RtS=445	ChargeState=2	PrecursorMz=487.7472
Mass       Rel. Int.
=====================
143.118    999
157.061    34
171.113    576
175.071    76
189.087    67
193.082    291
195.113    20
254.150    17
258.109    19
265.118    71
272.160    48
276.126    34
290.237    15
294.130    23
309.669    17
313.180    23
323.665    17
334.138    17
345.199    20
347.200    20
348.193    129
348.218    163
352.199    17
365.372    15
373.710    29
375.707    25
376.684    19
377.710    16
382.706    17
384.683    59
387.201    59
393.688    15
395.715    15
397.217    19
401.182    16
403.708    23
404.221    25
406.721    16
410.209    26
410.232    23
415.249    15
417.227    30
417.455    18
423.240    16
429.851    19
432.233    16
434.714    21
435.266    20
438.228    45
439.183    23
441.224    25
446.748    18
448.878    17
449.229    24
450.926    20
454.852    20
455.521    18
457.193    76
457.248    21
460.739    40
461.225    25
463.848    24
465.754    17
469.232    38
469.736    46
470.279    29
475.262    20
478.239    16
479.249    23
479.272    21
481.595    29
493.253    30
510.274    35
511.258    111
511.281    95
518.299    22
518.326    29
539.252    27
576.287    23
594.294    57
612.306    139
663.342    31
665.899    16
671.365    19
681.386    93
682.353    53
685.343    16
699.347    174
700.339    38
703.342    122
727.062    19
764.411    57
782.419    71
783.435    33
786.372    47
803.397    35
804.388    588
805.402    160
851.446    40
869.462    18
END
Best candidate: no confident match

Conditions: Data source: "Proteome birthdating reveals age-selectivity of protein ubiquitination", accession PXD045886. Organism of origin: Homo sapiens. The sample: treatment: vehicle (DMSO). The digestion used trypsin. How were the spectra acquired? On Orbitrap Fusion Lumos, using HCD.